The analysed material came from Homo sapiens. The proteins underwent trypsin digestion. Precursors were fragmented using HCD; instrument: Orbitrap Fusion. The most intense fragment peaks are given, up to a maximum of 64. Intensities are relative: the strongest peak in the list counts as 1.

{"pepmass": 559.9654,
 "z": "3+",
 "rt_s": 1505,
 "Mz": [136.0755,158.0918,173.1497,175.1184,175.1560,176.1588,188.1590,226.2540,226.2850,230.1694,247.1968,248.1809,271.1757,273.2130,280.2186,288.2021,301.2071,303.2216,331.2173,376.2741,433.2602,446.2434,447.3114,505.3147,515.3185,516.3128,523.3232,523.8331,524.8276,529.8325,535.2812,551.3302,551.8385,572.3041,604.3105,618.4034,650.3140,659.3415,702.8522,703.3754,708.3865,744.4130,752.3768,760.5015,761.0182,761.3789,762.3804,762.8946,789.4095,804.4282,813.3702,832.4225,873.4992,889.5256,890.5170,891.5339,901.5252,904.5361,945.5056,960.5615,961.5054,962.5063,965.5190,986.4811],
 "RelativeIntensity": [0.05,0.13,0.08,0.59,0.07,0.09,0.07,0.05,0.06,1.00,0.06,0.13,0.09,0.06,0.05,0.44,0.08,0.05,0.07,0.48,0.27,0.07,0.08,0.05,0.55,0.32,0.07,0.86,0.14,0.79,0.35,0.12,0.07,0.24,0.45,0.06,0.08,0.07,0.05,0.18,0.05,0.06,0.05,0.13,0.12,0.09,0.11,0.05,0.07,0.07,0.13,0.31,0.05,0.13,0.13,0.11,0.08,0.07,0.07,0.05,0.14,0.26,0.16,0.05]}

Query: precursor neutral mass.
1676.874 Da, i.e. (m/z − 1.00728) × 3.

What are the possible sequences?
1) (+229.16)-K(+229.16)YDYDSSSVR (prob. 99%)

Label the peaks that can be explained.
136.0755: imm. Y | 158.0918: y1-NH3 | 175.1184: y1 | 230.1694: cleaved tag | 433.2602: b3^2 | 535.2812: y5 | 572.3041: b5^2 | 650.3140: y6 | 659.3415: b7^2 | 702.8522: b8^2 | 813.3702: y7

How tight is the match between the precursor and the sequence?
Calculated m/z: 559.9665; error: -1.9 ppm.

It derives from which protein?
Protein Niban 2 (NIBAN2, Q96TA1), residues 479 to 488.

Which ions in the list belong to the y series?
y1, y5, y6 and y7.

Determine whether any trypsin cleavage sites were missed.
Count: 1. Location: after K1.